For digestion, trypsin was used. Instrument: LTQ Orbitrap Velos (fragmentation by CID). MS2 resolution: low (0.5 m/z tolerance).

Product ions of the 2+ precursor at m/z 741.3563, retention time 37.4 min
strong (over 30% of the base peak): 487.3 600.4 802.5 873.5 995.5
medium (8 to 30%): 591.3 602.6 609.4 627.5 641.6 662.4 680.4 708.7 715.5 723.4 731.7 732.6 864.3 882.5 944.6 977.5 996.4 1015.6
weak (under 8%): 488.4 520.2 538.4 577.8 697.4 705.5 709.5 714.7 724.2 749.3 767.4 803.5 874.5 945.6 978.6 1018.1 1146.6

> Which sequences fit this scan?
TYAMAAASDLPNTR
Match confidence: very high

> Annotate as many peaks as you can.
487.3 -> y4, 488.4 -> y4 M+1, 520.2 -> b5-H2O, 538.4 -> b5, 591.3 -> b6-H2O, 600.4 -> y5, 609.4 -> b6, 662.4 -> b7-H2O, 680.4 -> b7, 697.4 -> y6-H2O, 715.5 -> y6, 732.6 -> precursor-H2O++, 767.4 -> b8, 802.5 -> y7, 803.5 -> y7 M+1, 873.5 -> y8, 874.5 -> y8 M+1, 882.5 -> b9, 944.6 -> y9, 945.6 -> y9 M+1, 977.5 -> b10-H2O, 978.6 -> b10-H2O M+1, 995.5 -> b10, 996.4 -> b10 M+1, 1015.6 -> y10, 1146.6 -> y11

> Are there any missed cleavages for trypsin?
No missed sites.